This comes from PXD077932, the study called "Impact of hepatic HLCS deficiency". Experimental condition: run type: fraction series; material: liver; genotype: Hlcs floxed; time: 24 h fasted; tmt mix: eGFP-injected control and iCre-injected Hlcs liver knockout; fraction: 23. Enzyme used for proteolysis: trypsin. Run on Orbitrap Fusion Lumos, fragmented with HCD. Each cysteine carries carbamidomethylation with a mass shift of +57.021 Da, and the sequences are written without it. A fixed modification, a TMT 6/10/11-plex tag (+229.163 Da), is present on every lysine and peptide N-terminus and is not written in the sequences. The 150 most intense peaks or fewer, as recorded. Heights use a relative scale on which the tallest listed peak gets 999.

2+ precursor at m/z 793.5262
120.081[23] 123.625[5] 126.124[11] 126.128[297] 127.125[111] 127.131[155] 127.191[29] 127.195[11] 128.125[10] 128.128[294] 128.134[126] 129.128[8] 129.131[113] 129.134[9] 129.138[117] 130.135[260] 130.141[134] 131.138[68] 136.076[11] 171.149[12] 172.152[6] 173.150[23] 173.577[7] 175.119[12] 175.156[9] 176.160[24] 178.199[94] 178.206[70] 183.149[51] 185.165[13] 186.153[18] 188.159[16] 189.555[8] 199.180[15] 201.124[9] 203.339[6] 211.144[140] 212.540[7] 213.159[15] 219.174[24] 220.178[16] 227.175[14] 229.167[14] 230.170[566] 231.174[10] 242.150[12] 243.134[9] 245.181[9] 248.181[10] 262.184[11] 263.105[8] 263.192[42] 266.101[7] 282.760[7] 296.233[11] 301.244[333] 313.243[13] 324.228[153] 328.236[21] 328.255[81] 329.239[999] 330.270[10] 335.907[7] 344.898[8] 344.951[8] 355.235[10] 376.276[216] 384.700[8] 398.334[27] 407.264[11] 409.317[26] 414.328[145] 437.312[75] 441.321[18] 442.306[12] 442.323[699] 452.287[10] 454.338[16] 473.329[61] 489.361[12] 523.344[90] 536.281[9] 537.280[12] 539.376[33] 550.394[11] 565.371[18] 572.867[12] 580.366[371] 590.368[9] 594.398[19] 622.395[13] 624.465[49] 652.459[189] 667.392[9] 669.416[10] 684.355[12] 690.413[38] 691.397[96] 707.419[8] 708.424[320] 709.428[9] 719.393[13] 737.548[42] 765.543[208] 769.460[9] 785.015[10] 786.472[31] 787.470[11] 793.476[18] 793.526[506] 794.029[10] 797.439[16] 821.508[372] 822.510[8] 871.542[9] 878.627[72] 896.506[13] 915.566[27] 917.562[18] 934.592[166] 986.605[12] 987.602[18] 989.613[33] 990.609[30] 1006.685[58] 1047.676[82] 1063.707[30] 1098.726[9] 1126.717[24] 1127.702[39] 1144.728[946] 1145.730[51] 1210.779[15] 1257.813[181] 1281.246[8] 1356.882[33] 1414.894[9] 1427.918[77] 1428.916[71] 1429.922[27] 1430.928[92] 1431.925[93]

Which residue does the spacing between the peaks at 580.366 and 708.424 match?
Observed difference: 128.058. Matching residue: glutamine (Q). Residue mass: 128.059.

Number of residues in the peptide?
It contains 10 residues.

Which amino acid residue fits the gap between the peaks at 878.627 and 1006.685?
The spacing of 128.058 matches glutamine (Q), whose residue mass is 128.059.

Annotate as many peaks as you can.
| m/z | ion |
|---|---|
| 376.276 | y1 +K |
| 523.344 | y2 +F |
| 580.366 | y3 +G |
| 708.424 | y4 +Q |
| 821.508 | y5 +I |
| 934.592 | y6 +I |
| 1047.676 | y7 +L |
| 1144.728 | y8 +P |
| 572.867 | y8^2 |
| 1257.813 | y9 +I |
| 329.239 | b1 +V |
| 442.323 | b2 +I |
| 539.376 | b3 +P |
| 652.459 | b4 +L |
| 765.543 | b5 +I |
| 878.627 | b6 +I |
| 1006.685 | b7 +Q |
| 1063.707 | b8 +G |
| 1210.779 | b9 +F |
| 690.413 | y4-H2O |
| 691.397 | y4-NH3 |
| 917.562 | y6-NH3 |
| 1127.702 | y8-NH3 |
| 301.244 | a1 |
| 414.328 | a2 |
| 624.465 | a4 |
| 737.548 | a5 |
| 785.015 | parent-NH3^2 |
| 793.526 | parent^2 |
| 183.149 | IP-CO internal |
| 199.180 | LI-CO internal |
| 211.144 | IP internal |
| 227.175 | LI internal |
| 242.150 | IQ internal |
| 324.228 | IPL internal |
| 355.235 | IIQ internal |
| 437.312 | IPLI internal |
| 565.371 | PLIIQ internal |
| 622.395 | PLIIQG internal |
| 120.081 | immonium F |
| 230.170 | tag ion |
| 126.124 | tag reporter |
| 126.128 | tag reporter |
| 127.125 | tag reporter |
| 127.131 | tag reporter |
| 128.125 | tag reporter |
| 128.128 | tag reporter |
| 128.134 | tag reporter |
| 129.128 | tag reporter |
| 129.131 | tag reporter |
| 129.134 | tag reporter |
| 129.138 | tag reporter |
| 130.135 | tag reporter |
| 130.141 | tag reporter |
| 131.138 | tag reporter |
| 231.174 | tag ion 13C |
| 709.428 | y4 13C |
| 794.029 | parent^2 13C |
| 822.510 | y5 13C |
| 1145.730 | y8 13C |

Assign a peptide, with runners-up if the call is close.
  VIPLIIQGFK, probability 0.99

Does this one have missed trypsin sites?
It has none.